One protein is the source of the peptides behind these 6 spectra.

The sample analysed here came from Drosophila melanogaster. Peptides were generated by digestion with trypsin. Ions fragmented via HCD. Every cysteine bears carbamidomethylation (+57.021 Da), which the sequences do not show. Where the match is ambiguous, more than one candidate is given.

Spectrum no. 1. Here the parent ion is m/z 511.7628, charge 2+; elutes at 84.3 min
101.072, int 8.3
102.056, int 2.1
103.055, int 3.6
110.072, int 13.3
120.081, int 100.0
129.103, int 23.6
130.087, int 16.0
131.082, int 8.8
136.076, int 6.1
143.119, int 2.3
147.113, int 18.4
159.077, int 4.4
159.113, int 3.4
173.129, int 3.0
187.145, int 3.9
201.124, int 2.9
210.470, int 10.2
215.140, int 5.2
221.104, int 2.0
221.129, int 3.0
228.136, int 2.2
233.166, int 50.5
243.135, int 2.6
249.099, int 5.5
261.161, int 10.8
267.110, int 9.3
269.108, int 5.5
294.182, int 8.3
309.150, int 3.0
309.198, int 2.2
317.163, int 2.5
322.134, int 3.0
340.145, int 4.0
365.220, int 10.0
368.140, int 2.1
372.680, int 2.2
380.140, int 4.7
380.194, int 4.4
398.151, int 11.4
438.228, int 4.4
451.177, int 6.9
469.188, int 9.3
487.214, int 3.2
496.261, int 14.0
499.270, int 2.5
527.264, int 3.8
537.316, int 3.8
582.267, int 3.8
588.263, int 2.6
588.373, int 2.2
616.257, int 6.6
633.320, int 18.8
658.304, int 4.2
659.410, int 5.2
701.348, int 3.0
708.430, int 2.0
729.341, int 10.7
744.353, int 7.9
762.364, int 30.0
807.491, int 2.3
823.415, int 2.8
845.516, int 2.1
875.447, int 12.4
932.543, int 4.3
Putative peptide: FLEHMAFK
Match confidence: confident, 99%
Other candidates: none close
Peaks accounted for:
| m/z | ion |
|---|---|
| 120.081 | Imm-F |
| 233.166 | a2 |
| 762.364 | y6 |
| 129.103 | y1-18 |
| 633.320 | y5 |
| 147.113 | y1 |
| 130.087 | y1-17 |
| 496.261 | y4 |
| 110.072 | Imm-H |
| 875.447 | y7 |
| 398.151 | internal-EHM |
| 261.161 | b2 |
| 729.341 | b6 |
| 365.220 | y3 |
| 267.110 | internal-EH |
| 469.188 | internal-EHMA |
| 294.182 | y2 |
| 744.353 | y6-18 |
| 249.099 | internal-EH-18 |
| 269.108 | internal-HM |
| 215.140 | internal-LE-28 |
| 380.140 | internal-EHM-18 |
| 380.194 | internal-LEH |
| 438.228 | y7^2+ |
| 658.304 | b5 |
| 340.145 | internal-HMA |
| 527.264 | b4 |
| 487.214 | internal-HMAF |
| 701.348 | a6 |
| 243.135 | internal-LE |
| 499.270 | a4 |
| 317.163 | y5^2+ |
| 372.680 | y6-18^2+ |
| 102.056 | Imm-E |

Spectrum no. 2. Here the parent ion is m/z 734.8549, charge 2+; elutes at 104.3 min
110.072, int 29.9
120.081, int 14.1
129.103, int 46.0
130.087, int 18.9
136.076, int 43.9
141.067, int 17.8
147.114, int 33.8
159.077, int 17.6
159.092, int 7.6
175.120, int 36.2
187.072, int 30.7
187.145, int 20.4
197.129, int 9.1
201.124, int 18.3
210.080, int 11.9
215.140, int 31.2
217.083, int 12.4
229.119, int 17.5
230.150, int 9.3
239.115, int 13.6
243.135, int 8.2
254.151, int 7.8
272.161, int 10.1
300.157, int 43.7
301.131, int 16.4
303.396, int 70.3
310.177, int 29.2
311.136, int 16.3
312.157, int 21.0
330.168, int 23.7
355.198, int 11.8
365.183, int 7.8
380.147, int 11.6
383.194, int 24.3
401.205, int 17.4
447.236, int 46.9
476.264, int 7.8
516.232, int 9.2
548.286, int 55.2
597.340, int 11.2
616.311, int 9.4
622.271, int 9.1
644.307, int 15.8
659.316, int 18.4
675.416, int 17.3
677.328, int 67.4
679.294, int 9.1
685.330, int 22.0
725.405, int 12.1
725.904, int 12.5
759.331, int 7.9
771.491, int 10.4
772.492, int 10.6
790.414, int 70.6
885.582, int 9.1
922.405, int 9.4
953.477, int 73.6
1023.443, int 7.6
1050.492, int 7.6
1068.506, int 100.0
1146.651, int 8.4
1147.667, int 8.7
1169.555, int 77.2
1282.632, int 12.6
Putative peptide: ADLTDYIQ[+0.9840]THYK
Match confidence: confident, 99%
Other candidates: none close
Peaks accounted for:
| m/z | ion |
|---|---|
| 1068.506 | y8 |
| 1169.555 | y9 |
| 953.477 | y7 |
| 790.414 | y6 |
| 677.328 | y5 |
| 548.286 | y4 |
| 447.236 | y3 |
| 129.103 | y1-18 |
| 136.076 | Imm-Y |
| 300.157 | b3 |
| 147.114 | y1 |
| 215.140 | internal-LT |
| 187.072 | b2 |
| 110.072 | Imm-H |
| 310.177 | y2 |
| 383.194 | b4-18 |
| 330.168 | internal-DLT |
| 312.157 | internal-DLT-18 |
| 187.145 | internal-LT-28 |
| 130.087 | y1-17 |
| 659.316 | y5-18 |
| 201.124 | internal-DL-28 |
| 159.077 | a2 |
| 229.119 | internal-DL |
| 401.205 | b4 |
| 301.131 | internal-HY |
| 239.115 | internal-TH |
| 1282.632 | y10 |
| 217.083 | internal-TD |
| 380.147 | internal-TDY |
| 272.161 | a3 |
| 516.232 | b5 |
| 197.129 | internal-LT-18 |
| 679.294 | b6 |
| 243.135 | internal-IQ[+0.9840] |
| 1050.492 | y8-18 |

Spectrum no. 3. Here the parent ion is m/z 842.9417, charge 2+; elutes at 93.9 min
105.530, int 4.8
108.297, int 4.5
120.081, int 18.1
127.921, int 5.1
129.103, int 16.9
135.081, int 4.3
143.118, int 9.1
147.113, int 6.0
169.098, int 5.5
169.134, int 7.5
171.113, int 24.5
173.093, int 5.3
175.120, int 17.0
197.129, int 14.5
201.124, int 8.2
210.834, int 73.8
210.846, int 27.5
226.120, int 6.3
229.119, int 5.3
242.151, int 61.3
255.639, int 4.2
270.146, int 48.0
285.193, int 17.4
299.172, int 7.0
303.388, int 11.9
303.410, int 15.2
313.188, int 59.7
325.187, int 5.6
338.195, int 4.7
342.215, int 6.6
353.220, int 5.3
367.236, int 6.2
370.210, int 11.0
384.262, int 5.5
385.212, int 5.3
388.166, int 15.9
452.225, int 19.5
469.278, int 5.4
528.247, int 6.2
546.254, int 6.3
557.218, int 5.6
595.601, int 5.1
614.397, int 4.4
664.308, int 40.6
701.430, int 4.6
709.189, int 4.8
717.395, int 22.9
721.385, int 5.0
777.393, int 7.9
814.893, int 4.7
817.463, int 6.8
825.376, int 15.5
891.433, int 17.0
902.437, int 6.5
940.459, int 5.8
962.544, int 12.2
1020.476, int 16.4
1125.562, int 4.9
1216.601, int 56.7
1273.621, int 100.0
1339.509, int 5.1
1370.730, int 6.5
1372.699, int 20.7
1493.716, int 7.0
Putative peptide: AVAAVGPVENLPDYNR
Match confidence: confident, 99%
Other candidates: none close
Peaks accounted for:
| m/z | ion |
|---|---|
| 1273.621 | y11 |
| 242.151 | b3 |
| 313.188 | b4 |
| 1216.601 | y10 |
| 664.308 | y5 |
| 171.113 | b2 |
| 1372.699 | y12 |
| 452.225 | y3 |
| 285.193 | a4 |
| 891.433 | y7 |
| 175.120 | y1 |
| 1020.476 | y8 |
| 197.129 | internal-PV |
| 143.118 | a2 |
| 201.124 | internal-VE-28 |
| 777.393 | y6 |
| 169.134 | internal-PV-28 |
| 299.172 | internal-AAVG |
| 325.187 | internal-NLP |
| 469.278 | b6 |
| 353.220 | internal-VGPV |
| 229.119 | internal-VE |

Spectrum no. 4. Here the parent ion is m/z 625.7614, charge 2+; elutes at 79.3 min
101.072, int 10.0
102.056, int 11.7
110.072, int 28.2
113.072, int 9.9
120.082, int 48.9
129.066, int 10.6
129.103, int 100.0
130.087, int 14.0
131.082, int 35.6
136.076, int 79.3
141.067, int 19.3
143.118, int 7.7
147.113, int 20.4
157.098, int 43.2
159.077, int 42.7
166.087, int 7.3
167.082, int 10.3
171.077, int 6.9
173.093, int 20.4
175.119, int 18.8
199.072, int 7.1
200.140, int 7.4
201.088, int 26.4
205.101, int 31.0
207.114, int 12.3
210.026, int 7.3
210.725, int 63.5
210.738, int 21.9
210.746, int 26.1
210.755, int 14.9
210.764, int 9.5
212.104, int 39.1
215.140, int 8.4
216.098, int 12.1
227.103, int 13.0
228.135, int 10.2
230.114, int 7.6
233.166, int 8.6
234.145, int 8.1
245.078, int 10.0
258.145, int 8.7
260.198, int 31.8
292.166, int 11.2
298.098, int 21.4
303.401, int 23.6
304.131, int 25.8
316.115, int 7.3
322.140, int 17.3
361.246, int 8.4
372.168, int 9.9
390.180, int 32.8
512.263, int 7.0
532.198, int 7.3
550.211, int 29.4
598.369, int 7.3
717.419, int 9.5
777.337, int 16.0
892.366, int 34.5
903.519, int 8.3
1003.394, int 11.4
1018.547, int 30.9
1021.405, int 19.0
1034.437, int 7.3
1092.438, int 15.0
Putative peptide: ASAEDNLCHSF
Match confidence: confident, 99%
Other candidates: none close
Peaks accounted for:
| m/z | ion |
|---|---|
| 120.082 | Imm-F |
| 159.077 | b2 |
| 212.104 | b3-18 |
| 131.082 | a2 |
| 892.366 | y7 |
| 390.180 | y3 |
| 550.211 | y4 |
| 110.072 | Imm-H |
| 141.067 | b2-18 |
| 1021.405 | y8 |
| 777.337 | y6 |
| 1092.438 | y9 |
| 102.056 | Imm-E |
| 1003.394 | y8-18 |
| 372.168 | y3-18 |
| 230.114 | b3 |
| 532.198 | y4-18 |
| 166.087 | y1 |
| 316.115 | internal-AED |

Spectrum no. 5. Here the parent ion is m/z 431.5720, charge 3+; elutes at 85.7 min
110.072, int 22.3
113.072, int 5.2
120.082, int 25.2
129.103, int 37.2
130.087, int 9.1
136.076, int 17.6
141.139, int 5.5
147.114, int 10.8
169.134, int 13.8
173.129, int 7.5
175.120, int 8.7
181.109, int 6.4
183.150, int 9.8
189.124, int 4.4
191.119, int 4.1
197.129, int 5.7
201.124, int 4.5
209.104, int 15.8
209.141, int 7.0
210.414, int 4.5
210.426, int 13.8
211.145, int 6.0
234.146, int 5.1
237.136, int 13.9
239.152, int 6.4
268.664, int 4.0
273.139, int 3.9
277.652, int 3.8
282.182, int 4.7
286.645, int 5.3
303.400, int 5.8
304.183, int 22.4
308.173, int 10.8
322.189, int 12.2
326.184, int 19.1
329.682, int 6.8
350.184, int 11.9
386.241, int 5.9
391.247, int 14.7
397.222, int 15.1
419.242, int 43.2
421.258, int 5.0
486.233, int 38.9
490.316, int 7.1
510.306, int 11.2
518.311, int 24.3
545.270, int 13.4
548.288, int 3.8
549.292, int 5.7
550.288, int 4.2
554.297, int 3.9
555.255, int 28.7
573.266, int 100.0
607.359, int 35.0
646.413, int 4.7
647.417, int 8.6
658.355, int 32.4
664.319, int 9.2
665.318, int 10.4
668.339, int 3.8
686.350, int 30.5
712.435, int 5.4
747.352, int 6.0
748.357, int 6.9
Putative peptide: VRDDSLPLAHVA
Match confidence: confident, 99%
Other candidates: none close
Peaks accounted for:
| m/z | ion |
|---|---|
| 573.266 | b5 |
| 419.242 | internal-PLAH |
| 486.233 | b4 |
| 607.359 | y6 |
| 658.355 | a6 |
| 686.350 | b6 |
| 555.255 | b5-18 |
| 518.311 | internal-PLAHV |
| 304.183 | y6^2+ |
| 110.072 | Imm-H |
| 326.184 | y3 |
| 397.222 | y4 |
| 545.270 | a5 |
| 322.189 | internal-LAH |
| 510.306 | y5 |
| 308.173 | y3-18 |
| 239.152 | b2-17 |
| 421.258 | internal-LAHV |
| 282.182 | internal-PLA |
| 189.124 | y2 |
| 668.339 | b6-18 |

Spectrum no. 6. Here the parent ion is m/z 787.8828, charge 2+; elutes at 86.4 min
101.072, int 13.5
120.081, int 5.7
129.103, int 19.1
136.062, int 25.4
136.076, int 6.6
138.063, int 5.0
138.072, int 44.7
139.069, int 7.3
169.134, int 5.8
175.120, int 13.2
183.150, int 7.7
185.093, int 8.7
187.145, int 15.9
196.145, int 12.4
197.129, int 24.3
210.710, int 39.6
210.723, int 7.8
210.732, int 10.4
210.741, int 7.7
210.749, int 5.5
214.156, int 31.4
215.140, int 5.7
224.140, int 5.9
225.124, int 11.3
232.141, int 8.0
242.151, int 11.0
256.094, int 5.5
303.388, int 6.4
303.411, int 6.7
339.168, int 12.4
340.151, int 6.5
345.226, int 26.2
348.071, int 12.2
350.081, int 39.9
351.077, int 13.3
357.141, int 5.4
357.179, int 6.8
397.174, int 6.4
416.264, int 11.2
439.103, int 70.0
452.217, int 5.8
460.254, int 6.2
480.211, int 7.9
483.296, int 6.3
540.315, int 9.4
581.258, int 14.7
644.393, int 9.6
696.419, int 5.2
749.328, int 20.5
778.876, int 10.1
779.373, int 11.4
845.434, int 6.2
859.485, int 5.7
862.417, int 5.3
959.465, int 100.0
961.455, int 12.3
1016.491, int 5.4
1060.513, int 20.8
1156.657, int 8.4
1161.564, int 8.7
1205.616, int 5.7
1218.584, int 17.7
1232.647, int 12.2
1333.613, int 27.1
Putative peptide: QLDGTTPICEDIGR
Match confidence: confident, 99%
Other candidates: none close
Peaks accounted for:
| m/z | ion |
|---|---|
| 959.465 | y8 |
| 214.156 | a2 |
| 1333.613 | y12 |
| 345.226 | y3 |
| 1060.513 | y9 |
| 749.328 | y6 |
| 1218.584 | y11 |
| 101.072 | a1 |
| 175.120 | y1 |
| 339.168 | b3-18 |
| 779.373 | precursor-17^2+ |
| 225.124 | b2-17 |
| 242.151 | b2 |
| 778.876 | precursor-18^2+ |
| 1161.564 | y10 |
| 232.141 | y2 |
| 357.179 | b3 |
| 340.151 | b3-17 |
| 397.174 | b4-17 |
| 460.254 | y4 |
| 224.140 | b2-18 |
| 862.417 | y7 |

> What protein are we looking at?
Mitochondrial-processing peptidase subunit beta (UQCR-C1, Q9VFF0).

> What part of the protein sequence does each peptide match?
FLEHMAFK (85-92), ADLTDYIQTHYK (207-218), VRDDSLPLAHVA (267-278), ASAEDNLCHSF (321-331), QLDGTTPICEDIGR (392-405), AVAAVGPVENLPDYNR (445-460).

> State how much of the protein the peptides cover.
Covered: 73 of 470 residues = 16%.